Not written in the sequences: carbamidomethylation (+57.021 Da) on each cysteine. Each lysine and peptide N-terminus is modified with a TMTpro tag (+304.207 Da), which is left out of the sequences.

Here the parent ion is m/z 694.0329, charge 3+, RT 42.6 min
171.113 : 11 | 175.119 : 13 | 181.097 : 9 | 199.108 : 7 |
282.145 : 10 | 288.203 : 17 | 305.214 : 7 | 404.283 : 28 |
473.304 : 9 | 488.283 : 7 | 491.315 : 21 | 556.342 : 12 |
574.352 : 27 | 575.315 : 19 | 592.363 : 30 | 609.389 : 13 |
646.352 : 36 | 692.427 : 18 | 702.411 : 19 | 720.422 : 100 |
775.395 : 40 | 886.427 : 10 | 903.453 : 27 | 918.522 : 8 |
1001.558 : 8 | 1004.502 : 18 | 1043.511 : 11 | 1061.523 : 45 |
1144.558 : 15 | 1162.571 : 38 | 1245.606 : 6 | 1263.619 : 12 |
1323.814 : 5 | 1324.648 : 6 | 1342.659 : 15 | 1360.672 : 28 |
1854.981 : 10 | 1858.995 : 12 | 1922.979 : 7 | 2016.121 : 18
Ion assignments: {"175.12": "y1", "288.20": "y2", "488.28": "y4", "575.32": "y5", "646.35": "y6", "775.40": "y7", "903.45": "y8", "1004.50": "y9", "1061.52": "y10", "1162.57": "y11", "1263.62": "y12", "1360.67": "y13", "404.28": "b1", "491.32": "b2", "592.36": "b3", "720.42": "b4", "918.52": "b6", "886.43": "y8-NH3", "1043.51": "y10-H2O", "1144.56": "y11-H2O", "1245.61": "y12-H2O", "1342.66": "y13-H2O", "473.30": "b2-H2O", "574.35": "b3-H2O", "702.41": "b4-H2O", "1001.56": "b7-H2O", "692.43": "a4", "171.11": "int PT-CO", "181.10": "int PT-H2O", "199.11": "int PT", "305.21": "intact tag"}
Top hit: VSTQPTTGTQEASAELR (confidence 99%)
Modified residues: only the fixed ones
Formula: C80[13C]7H147N23[15N]2O33
Monoisotopic mass: 2079.0769 Da
Matched intensity: 88%
Cleavages seen: 15 of 16
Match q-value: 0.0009
Protein: NADH:ubiquinone oxidoreductase subunit V3 (Ndufv3, G3V644)
Neutral mass: 2079.077 Da
Residues the ladder does not order: A14-E15

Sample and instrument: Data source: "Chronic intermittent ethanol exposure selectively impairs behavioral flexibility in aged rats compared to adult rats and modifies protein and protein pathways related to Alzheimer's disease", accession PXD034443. The sample analysed here came from Rattus norvegicus. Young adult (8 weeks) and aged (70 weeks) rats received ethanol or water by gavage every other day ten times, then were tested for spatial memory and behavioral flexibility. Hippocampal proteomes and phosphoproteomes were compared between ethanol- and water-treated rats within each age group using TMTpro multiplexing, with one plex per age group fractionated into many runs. Protein cleavage by trypsin. Data were collected on Q Exactive HF.